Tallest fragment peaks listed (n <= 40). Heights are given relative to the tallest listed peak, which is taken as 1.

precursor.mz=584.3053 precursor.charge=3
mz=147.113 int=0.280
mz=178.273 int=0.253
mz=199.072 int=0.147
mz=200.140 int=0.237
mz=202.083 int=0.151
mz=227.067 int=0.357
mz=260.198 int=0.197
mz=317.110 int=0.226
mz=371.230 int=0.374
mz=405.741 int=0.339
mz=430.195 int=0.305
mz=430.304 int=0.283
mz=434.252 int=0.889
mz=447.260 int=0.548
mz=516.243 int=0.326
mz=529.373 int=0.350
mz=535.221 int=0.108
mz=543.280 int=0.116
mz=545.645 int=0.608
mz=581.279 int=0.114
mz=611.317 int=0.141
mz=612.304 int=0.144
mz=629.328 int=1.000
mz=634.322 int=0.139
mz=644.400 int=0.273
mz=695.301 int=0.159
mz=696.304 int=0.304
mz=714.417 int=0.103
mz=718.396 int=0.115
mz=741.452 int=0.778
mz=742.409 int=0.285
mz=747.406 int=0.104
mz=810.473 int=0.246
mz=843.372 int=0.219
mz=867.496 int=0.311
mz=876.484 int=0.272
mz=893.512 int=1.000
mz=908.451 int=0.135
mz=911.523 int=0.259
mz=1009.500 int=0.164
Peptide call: AKNSDLLTS(+79.97)PDVGLLK
Match confidence: almost certain
Modifications: phosphorylation on S9
Molecular formula: C73H128N19O28P
Monoisotopic mass: 1749.8914 Da
Intensity explained: 53%
Bonds covered: 11 of 15
Precursor neutral mass: 1749.894 Da
Annotated peaks: [(147.113, "y1"), (200.140, "b2"), (202.083, "int NS"), (260.198, "y2"), (317.110, "int NSD"), (371.230, "y7(2+)"), (405.741, "y8-98(2+)"), (430.195, "int NSDL"), (430.304, "y4"), (516.243, "b5"), (529.373, "y5"), (611.317, "b6-18"), (612.304, "b6-17"), (629.328, "b6"), (644.400, "y6"), (714.417, "a7"), (741.452, "y7"), (742.409, "b7"), (810.473, "y8-98"), (908.451, "y8"), (911.523, "y9-98"), (1009.500, "y9")]

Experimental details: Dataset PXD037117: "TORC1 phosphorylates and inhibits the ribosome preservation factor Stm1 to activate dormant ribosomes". Species listed for the study: Saccharomyces cerevisiae and Homo sapiens. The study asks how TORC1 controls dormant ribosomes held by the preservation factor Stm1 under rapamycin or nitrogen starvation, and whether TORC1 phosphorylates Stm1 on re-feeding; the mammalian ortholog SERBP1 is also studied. Recorded for this sample: extract: phosphopeptides (Fe(III)-IMAC enrichment). The data come from Orbitrap Fusion Lumos.